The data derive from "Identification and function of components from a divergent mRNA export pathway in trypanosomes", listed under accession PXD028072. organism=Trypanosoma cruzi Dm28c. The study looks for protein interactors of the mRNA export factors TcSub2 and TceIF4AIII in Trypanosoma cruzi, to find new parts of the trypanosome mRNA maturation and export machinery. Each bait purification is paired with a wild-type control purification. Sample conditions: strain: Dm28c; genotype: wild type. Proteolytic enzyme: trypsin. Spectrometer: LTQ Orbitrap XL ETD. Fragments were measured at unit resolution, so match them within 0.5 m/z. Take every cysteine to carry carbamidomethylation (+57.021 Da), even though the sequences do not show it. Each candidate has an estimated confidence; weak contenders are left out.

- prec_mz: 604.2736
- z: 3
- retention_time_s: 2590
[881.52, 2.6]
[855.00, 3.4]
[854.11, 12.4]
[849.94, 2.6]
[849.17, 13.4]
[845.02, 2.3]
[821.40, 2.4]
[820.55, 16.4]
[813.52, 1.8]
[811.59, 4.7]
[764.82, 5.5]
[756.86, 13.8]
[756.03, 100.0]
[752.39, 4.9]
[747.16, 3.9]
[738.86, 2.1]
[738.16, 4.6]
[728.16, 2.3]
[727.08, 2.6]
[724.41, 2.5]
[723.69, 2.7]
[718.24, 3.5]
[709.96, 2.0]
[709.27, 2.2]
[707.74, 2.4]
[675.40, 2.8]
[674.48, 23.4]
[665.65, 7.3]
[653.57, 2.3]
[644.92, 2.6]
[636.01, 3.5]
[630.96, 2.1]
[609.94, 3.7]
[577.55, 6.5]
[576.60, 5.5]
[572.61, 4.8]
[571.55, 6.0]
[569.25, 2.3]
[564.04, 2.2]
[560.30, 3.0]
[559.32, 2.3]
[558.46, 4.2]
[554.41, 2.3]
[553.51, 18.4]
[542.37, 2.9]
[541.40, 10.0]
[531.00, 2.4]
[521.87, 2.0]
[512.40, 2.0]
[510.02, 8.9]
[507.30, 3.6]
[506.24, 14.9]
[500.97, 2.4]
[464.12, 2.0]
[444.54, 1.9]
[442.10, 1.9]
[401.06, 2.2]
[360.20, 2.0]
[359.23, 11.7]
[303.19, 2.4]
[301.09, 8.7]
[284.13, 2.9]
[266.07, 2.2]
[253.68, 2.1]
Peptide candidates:
1. NGEYELSHEFVM(ox)PSR [99%]
Mods: oxidation on M12 | Molecular formula: C78H115N21O27S | Monoisotopic mass: 1809.7992 Da | Precursor mass error: -0.1 ppm | Share of listed intensity explained: 59% | Backbone bonds with an ion: 10 of 14 | From protein: Uncharacterized protein (TCDM_06028, V5BCY2) | Protein's organism: Trypanosoma cruzi | Measured neutral mass: 1809.799 Da | Order taken from the database: E5-L6, F10-V11, P13-R15
Peak identities: b_3 (301.09), y_3 (359.23), y_3 isotope (360.20), b_4 (464.12), y_4 (506.24), y_4 isotope (507.30), y_8++ (510.02), y_13-H2O+++ (541.40), y_9++ (553.51), y_11++ (674.48), y_6 (752.39), y_12++ (756.03), y_13++ (820.55), y_14++ (849.17), y_7 (881.52)